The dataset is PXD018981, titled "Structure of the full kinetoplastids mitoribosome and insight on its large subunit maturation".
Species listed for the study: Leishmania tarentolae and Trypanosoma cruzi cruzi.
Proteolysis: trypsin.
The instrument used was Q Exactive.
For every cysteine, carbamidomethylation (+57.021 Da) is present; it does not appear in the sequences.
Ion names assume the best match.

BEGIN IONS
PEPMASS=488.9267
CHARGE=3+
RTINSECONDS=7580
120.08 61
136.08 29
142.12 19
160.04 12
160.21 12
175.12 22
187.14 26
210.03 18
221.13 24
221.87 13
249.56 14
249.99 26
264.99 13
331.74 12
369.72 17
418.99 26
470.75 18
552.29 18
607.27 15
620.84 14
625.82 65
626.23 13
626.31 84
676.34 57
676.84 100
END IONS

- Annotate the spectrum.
  626.31 is y9²⁺ 13C, 625.82 is y9²⁺, 120.08 is immonium F, 676.34 is y10²⁺, 136.08 is immonium Y, 187.14 is a2, 175.12 is y1, 552.29 is y8²⁺, 470.75 is y7²⁺, 369.72 is y5²⁺

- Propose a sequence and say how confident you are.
  ITFYSDRFLFR
P(correct): 0.99

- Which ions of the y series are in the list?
  y1, y5, y7, y8, y9 and y10.

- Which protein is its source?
  Chromosome passenger complex (CPC) protein INCENP N terminal (C4B63_2g152, A0A2V2W2H3, Trypanosoma cruzi), residues 354 to 364 (other genes whose proteins hold it: 2).

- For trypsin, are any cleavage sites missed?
  The peptide has 1, after R7.